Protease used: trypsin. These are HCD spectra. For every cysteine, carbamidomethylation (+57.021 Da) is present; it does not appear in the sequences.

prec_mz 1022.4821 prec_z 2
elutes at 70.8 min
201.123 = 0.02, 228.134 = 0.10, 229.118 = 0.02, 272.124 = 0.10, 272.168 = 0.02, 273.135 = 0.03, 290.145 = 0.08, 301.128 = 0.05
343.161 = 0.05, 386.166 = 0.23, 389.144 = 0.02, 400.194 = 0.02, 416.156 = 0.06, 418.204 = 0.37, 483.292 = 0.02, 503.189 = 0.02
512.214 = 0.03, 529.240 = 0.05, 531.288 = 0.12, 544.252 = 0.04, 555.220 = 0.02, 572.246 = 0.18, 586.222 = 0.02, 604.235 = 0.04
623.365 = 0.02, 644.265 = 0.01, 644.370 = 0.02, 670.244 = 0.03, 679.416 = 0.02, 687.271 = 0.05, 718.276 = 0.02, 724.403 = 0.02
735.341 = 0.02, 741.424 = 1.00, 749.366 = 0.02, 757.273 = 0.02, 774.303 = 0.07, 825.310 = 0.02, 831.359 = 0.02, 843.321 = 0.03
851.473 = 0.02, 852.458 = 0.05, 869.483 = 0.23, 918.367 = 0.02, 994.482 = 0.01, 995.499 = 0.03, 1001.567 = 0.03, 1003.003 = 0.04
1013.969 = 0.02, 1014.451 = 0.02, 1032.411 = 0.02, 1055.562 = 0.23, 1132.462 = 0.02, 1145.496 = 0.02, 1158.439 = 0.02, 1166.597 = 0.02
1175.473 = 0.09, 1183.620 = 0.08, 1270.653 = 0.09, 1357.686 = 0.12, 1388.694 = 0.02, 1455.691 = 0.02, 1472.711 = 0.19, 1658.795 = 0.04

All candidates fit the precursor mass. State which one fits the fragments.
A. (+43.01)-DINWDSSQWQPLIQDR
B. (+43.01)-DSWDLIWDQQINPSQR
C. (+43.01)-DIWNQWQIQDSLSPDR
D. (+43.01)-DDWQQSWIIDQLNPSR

(+43.01)-DINWDSSQWQPLIQDR, choice A. Matches among the b and y ions: 18 for A, 0 for B, 5 for C and 0 for D.

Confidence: 99%
Interpreted peaks: [(290.145, "y(2)"), (418.204, "y(3)"), (531.288, "y(4)"), (644.370, "y(5)"), (741.424, "y(6)"), (869.483, "y(7)"), (1055.562, "y(8)"), (1183.620, "y(9)"), (1270.653, "y(10)"), (1357.686, "y(11)"), (1472.711, "y(12)"), (1658.795, "y(13)"), (272.124, "b(2)"), (386.166, "b(3)"), (572.246, "b(4)"), (687.271, "b(5)"), (774.303, "b(6)"), (1175.473, "b(9)"), (400.194, "y(3)-H2O"), (724.403, "y(6)-NH3"), (851.473, "y(7)-H2O"), (852.458, "y(7)-NH3"), (1166.597, "y(9)-NH3"), (1455.691, "y(12)-NH3"), (555.220, "b(4)-NH3"), (670.244, "b(5)-NH3"), (757.273, "b(6)-NH3"), (843.321, "b(7)-H2O"), (1158.439, "b(9)-NH3"), (544.252, "a(4)"), (1013.969, "p-NH3(2+)"), (228.134, "int. IN"), (273.135, "int. NW-CO"), (301.128, "int. NW"), (389.144, "int. WDS"), (416.156, "int. NWD"), (503.189, "int. NWDS"), (529.240, "int. INWD")]